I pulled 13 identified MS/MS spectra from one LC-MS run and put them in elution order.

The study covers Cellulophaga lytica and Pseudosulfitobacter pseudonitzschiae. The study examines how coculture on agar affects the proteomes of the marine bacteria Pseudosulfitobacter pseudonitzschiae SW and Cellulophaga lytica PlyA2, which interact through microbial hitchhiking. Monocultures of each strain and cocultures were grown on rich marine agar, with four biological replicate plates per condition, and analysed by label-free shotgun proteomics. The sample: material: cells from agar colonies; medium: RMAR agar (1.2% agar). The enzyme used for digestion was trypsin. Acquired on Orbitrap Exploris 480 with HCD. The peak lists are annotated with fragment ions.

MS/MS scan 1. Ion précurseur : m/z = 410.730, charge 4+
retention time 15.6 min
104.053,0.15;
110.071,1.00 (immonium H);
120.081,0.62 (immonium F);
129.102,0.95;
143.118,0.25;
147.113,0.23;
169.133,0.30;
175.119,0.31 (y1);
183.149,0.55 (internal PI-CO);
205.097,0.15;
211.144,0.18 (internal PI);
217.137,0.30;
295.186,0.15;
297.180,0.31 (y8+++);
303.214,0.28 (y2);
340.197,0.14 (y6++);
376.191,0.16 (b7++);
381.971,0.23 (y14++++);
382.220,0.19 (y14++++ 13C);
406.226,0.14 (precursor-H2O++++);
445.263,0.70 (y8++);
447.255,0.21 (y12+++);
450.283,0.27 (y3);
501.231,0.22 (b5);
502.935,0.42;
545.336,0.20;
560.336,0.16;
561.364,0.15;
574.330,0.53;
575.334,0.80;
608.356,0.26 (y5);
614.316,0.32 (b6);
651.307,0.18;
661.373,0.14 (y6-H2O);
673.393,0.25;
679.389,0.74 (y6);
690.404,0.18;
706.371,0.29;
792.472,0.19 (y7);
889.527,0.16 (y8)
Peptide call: DGKAEIHPIAGTFKR
How sure: almost certain, 99%
Calculated mass: 1638.8842 Da

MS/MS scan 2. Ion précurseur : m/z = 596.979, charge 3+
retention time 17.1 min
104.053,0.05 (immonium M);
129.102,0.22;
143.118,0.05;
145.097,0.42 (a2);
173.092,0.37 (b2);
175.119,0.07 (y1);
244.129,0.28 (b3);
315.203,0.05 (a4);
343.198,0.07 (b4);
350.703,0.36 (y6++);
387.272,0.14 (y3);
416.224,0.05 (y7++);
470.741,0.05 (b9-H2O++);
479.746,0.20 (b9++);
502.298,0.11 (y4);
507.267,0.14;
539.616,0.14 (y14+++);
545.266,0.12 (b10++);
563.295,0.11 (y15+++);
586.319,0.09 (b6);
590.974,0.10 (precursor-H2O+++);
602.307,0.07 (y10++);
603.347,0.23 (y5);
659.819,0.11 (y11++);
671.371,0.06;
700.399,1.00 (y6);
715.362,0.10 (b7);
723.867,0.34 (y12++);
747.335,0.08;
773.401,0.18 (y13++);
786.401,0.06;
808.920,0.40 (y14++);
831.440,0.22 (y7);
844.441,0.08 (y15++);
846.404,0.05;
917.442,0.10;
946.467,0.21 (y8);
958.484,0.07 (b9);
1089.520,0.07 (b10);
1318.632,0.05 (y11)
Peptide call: TAAVKDEKDMPTDVIR
How sure: almost certain, 99%
Calculated mass: 1787.9087 Da

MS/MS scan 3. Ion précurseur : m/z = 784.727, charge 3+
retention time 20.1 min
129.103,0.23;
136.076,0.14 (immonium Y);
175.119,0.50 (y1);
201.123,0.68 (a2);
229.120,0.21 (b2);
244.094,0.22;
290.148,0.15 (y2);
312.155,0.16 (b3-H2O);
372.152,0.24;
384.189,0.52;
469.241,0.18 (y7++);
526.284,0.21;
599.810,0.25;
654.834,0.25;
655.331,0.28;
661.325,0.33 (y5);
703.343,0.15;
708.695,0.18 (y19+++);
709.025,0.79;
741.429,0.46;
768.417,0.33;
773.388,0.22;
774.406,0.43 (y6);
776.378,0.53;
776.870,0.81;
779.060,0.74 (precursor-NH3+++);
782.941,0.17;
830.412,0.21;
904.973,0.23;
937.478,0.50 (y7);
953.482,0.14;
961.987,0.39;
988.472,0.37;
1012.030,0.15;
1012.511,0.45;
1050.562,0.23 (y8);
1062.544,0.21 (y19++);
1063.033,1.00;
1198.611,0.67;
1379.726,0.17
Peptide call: EVTTNDEGKATGVLYINKEDR
How sure: highly likely, 90%
Calculated mass: 2351.1605 Da

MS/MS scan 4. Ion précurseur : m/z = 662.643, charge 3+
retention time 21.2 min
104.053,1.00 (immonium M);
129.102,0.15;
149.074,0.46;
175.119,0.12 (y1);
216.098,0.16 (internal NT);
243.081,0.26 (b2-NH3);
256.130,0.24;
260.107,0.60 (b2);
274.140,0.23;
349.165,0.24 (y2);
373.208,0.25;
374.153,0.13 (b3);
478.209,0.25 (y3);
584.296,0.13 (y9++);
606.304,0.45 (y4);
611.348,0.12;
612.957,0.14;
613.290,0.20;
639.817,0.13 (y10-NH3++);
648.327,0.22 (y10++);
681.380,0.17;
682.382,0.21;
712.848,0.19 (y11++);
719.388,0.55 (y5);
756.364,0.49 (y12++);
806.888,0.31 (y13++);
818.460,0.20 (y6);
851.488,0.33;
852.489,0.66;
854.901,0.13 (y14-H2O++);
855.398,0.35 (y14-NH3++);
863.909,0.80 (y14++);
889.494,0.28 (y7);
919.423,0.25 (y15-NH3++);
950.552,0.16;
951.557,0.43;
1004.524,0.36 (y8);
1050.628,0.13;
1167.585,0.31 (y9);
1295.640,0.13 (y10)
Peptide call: MQNTSEQYDAVIKEC[+71.0371]R
How sure: highly likely, 90%

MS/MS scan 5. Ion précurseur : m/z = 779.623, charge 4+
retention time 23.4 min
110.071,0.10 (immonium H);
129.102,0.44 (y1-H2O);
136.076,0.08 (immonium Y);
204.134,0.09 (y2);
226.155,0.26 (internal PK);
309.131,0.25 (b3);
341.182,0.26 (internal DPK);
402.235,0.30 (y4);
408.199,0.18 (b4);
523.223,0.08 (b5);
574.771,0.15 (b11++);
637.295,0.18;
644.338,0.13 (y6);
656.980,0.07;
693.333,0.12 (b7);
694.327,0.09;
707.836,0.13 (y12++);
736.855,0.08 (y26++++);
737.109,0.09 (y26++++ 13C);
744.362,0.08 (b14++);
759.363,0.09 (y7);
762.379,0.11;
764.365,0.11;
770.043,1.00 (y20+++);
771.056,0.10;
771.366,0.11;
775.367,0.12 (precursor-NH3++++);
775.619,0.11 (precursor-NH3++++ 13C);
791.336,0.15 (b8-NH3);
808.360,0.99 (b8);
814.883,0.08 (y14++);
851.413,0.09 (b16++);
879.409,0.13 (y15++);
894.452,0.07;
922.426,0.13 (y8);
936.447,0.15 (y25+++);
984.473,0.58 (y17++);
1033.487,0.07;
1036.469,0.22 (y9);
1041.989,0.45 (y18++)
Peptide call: NGHVDGLDPKDPIEVDYSKNYDNQPTGK
How sure: almost certain, 99%
Calculated mass: 3114.4530 Da

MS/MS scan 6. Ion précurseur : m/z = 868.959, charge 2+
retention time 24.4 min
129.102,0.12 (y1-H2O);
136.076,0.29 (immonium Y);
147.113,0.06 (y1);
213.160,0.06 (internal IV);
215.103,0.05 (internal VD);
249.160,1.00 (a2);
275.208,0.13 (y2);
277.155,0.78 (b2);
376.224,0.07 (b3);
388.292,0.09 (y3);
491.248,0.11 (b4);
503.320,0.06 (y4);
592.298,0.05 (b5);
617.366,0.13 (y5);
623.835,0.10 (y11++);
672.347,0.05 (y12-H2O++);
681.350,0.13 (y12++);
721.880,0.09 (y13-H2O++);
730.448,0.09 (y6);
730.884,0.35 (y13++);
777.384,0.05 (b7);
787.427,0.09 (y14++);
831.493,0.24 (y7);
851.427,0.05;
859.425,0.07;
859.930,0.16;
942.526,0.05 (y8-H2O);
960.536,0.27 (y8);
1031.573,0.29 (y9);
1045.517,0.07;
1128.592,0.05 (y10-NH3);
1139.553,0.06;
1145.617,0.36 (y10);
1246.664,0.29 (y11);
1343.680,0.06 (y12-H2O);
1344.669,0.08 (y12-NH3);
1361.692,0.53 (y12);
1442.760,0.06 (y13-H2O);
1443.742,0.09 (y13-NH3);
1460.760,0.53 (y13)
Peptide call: YIVDTNAETLNDIKK
How sure: almost certain, 99%
Calculated mass: 1735.8992 Da

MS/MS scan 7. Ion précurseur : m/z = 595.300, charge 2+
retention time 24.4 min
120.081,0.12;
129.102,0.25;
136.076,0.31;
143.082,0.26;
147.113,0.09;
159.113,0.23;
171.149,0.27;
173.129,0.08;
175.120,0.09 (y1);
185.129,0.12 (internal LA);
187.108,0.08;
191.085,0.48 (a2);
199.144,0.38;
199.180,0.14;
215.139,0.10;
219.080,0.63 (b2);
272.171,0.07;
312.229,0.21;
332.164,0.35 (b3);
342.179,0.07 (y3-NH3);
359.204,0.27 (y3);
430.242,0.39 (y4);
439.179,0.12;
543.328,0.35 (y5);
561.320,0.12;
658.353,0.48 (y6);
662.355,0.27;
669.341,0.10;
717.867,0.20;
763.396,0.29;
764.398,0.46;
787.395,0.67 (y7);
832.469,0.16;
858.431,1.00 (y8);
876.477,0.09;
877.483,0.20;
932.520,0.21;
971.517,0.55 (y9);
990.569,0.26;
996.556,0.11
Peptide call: SMLAEDIAPSR
How sure: almost certain, 99%
Calculated mass: 1188.5809 Da

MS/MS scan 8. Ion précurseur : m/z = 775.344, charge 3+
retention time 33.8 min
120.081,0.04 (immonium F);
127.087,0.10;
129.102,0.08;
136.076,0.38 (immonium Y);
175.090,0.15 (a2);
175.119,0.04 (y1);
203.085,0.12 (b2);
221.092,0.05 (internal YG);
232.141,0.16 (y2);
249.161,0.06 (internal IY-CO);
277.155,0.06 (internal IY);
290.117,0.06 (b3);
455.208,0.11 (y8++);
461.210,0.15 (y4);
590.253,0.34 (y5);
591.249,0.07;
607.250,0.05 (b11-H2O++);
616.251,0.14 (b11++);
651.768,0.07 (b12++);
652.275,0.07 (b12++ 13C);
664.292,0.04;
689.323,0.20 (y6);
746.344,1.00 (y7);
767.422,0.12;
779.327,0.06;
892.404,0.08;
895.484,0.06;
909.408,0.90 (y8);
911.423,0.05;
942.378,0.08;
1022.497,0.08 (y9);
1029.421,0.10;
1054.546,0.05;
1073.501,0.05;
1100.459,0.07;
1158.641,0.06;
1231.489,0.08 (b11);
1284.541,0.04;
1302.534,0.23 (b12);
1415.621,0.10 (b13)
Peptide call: AMSAYDKDFSDAIYGVENDGR
How sure: almost certain, 99%
Calculated mass: 2323.0063 Da

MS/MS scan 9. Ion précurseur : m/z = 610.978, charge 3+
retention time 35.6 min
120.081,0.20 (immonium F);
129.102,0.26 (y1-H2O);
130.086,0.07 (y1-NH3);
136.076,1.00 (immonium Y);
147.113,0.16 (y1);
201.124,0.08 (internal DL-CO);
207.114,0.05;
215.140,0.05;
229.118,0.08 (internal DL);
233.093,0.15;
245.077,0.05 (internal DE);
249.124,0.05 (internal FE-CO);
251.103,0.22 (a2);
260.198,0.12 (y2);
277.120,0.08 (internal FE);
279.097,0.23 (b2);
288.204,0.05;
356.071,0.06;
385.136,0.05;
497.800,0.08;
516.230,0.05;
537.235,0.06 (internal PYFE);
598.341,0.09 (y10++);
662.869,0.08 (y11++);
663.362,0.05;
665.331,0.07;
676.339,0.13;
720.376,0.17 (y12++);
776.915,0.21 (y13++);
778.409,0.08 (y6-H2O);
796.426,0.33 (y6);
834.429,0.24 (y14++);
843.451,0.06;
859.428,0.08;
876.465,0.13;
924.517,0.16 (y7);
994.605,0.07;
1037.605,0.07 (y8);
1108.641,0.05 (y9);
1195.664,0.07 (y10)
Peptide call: YDLDESAIKPYFEIK
How sure: almost certain, 99%
Calculated mass: 1829.9087 Da

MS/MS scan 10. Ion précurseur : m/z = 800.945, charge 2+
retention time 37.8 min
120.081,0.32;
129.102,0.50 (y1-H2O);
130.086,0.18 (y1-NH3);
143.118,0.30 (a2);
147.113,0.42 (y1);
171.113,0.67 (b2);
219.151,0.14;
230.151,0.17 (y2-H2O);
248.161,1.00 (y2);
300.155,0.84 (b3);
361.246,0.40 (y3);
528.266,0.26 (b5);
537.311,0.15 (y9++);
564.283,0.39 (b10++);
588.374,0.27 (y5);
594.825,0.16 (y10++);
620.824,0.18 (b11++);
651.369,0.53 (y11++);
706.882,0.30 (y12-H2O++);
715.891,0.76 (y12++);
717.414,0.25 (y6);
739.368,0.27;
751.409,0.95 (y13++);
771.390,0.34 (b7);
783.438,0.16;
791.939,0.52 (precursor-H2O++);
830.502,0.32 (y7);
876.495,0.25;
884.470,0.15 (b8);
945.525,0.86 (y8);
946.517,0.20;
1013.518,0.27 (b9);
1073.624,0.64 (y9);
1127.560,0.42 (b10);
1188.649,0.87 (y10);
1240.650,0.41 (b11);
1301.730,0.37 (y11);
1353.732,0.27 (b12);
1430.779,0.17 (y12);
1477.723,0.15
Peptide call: VAELDKDLENLLTK
How sure: almost certain, 99%
Calculated mass: 1599.8720 Da

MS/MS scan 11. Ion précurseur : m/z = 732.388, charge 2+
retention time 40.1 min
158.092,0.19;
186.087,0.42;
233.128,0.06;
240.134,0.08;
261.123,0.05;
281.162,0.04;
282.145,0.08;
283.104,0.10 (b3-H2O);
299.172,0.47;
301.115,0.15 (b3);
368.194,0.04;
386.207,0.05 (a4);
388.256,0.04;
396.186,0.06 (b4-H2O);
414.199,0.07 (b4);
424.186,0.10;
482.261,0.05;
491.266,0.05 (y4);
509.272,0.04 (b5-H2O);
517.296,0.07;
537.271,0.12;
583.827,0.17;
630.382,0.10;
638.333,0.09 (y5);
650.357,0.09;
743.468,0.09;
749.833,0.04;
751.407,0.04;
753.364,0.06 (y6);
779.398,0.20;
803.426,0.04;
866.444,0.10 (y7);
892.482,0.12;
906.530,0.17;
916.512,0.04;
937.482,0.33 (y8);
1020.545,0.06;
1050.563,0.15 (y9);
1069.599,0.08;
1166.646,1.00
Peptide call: EGNLIALDFGC[+71.0371]IK
How sure: highly likely, 90%
Likely interfering peptide: NAIPYYLLELQK (2+, m/z 732.91): b2 186.087, b3 299.172, y3 388.256, y4 517.296, y5 630.382, y6 743.468, y7 906.530, y8 1069.599, y9 1166.646

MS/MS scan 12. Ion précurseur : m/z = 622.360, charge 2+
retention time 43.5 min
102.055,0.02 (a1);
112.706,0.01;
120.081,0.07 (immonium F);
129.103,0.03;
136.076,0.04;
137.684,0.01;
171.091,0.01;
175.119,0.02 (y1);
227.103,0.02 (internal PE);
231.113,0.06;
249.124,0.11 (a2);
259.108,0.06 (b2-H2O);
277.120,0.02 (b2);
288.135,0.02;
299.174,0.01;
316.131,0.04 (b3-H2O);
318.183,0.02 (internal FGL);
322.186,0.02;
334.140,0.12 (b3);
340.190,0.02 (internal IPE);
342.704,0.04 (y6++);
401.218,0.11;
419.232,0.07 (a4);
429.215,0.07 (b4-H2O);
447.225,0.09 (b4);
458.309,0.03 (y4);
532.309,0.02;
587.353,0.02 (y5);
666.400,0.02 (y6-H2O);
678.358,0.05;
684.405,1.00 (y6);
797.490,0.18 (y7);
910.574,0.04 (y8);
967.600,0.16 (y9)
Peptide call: EFGLIPEIIGR
How sure: almost certain, 99%
Calculated mass: 1242.6972 Da

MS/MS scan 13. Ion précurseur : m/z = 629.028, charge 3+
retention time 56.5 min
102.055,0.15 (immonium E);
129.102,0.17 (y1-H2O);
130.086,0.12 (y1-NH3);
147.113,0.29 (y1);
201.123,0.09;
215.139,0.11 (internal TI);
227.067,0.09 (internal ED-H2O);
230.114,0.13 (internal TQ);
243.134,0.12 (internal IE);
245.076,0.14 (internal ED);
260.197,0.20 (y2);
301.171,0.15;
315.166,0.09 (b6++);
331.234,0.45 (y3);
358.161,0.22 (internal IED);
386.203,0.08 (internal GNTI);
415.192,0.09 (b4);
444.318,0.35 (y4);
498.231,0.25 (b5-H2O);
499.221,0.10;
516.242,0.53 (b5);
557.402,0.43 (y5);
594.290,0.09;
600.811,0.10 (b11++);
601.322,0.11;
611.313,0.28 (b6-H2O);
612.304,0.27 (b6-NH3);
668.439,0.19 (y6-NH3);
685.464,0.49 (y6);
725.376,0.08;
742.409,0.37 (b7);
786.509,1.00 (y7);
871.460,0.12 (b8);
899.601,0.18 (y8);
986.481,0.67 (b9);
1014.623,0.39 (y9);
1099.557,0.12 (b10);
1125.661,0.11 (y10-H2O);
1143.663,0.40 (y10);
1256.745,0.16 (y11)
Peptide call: DKGNTIIEDLTQLLALK
How sure: almost certain, 99%
Calculated mass: 1884.0568 Da